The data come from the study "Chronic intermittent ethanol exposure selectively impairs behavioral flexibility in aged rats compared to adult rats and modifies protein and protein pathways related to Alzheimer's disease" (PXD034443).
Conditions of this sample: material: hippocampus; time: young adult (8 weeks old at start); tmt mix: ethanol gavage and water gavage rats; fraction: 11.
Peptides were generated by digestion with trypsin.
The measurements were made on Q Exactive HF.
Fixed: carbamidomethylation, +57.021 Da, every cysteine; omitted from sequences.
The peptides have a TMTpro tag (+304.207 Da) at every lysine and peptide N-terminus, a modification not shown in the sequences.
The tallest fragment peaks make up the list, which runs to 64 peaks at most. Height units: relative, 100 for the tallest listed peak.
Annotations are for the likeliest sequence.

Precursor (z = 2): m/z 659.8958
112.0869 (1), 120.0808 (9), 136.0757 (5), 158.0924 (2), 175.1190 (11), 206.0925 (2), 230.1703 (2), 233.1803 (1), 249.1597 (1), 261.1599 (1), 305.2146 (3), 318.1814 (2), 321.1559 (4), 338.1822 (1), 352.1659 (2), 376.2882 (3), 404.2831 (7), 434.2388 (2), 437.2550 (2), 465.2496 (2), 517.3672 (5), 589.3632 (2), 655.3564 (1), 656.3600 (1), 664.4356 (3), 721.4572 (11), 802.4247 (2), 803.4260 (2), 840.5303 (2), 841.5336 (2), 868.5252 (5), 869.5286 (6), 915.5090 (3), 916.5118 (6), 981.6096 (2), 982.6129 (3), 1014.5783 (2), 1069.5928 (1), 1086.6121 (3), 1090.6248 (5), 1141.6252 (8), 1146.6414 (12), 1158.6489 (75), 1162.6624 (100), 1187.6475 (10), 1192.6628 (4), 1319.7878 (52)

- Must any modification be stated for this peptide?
  The answer is no.

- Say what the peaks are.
  112.0869	R-NH3 immonium
120.0808	F immonium
136.0757	Y immonium
158.0924	y1-NH3
175.1190	y1
305.2146	cleaved tag
321.1559	y2-NH3
338.1822	y2
376.2882	a1
404.2831	b1
434.2388	y3-NH3
517.3672	b2
655.3564	y5
664.4356	b3
721.4572	b4
802.4247	y6
840.5303	a5
868.5252	b5
915.5090	y7
981.6096	b6

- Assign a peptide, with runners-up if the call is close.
  VLFGFLYR
Confidence: very strong

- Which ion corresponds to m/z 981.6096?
  Peak m/z 981.6096 -> b6: the first 6 residues (VLFGFL), charge 1+.